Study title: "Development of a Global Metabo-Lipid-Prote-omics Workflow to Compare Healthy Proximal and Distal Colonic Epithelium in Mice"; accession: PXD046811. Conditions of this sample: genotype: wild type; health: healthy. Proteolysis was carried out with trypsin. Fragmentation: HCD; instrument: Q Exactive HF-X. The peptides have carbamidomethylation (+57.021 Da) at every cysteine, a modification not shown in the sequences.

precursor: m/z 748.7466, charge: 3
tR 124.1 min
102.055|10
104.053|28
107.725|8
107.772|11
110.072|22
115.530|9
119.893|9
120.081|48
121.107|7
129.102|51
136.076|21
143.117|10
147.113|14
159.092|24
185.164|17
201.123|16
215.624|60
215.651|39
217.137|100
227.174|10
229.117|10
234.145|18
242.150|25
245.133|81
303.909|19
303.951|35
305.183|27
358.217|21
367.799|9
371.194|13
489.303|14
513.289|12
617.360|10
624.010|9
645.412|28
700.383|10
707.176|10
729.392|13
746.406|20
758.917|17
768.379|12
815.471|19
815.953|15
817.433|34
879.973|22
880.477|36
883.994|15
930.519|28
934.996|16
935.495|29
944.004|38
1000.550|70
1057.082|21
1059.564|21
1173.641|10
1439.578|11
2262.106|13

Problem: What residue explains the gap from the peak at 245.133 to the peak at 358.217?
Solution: Peak-to-peak difference 113.084; matches leucine or isoleucine (L/I), residue mass 113.084.

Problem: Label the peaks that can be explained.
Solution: 147.113 [y1+] | 234.145 [y2+] | 305.183 [y3+] | 489.303 [y5+] | 617.360 [y6+] | 746.406 [y7+] | 817.433 [y8+] | 930.519 [y9+] | 1059.564 [y10+] | 758.917 [y14++] | 815.471 [y15++] | 879.973 [y16++] | 944.004 [y17++] | 1000.550 [y18++] | 1057.082 [y19++] | 245.133 [b2+] | 358.217 [b3+] | 129.102 [y1-H2O+] | 201.123 [y4-NH3++] | 934.996 [y17-H2O++] | 935.495 [y17-NH3++] | 217.137 [a2+] | 227.174 [LL internal] | 242.150 [LQ internal] | 371.194 [LQE internal] | 102.055 [imm(E)] | 104.053 [imm(M)] | 880.477 [y16++ iso1]

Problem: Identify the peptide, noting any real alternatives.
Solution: MLLQELSEKLELAEQALASK
Confidence in the match: confident, 99%

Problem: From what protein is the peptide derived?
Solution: Optineurin (Optn, Q8K3K8), residues 424 to 443.

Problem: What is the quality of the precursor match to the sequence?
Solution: With a calculated m/z of 748.7434, the error comes to +4.3 ppm.

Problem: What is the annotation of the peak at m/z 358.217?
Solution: Ion: b3+. m/z: 358.217. Corresponds to the first 3 residues (MLL), charge 1+.